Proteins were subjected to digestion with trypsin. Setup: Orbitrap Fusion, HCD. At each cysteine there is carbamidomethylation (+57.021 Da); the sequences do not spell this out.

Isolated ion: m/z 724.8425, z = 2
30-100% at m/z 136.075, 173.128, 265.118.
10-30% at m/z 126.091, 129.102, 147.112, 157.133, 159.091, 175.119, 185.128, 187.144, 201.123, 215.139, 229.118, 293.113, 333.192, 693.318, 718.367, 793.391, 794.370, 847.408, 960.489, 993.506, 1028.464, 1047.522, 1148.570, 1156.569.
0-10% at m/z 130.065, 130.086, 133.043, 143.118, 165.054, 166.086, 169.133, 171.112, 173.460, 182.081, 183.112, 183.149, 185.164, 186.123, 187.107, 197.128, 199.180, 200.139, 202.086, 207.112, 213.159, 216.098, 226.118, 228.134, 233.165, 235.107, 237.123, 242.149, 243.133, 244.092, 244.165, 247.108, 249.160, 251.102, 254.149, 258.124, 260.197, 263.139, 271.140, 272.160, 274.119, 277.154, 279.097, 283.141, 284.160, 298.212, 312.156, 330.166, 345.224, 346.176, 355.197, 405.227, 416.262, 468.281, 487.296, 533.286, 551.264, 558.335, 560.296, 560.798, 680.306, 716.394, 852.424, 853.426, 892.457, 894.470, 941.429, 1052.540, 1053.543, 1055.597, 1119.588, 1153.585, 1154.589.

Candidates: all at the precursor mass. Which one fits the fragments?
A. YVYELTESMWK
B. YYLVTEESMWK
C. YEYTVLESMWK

Candidate C. b and y ions that find a matching peak: 5 for A, 4 for B and 9 for C.

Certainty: high
Explained peaks:
| m/z | ion |
|---|---|
| 147.112 | y1 |
| 333.192 | y2 |
| 551.264 | y4 |
| 680.306 | y5 |
| 793.391 | y6 |
| 892.457 | y7 |
| 993.506 | y8 |
| 1156.569 | y9 |
| 293.113 | b2 |
| 129.102 | y1-H2O |
| 130.086 | y1-NH3 |
| 265.118 | a2 |
| 312.156 | internal-LES-H2O |
| 330.166 | internal-LES |
| 136.075 | imm(Y) |
| 159.091 | imm(W) |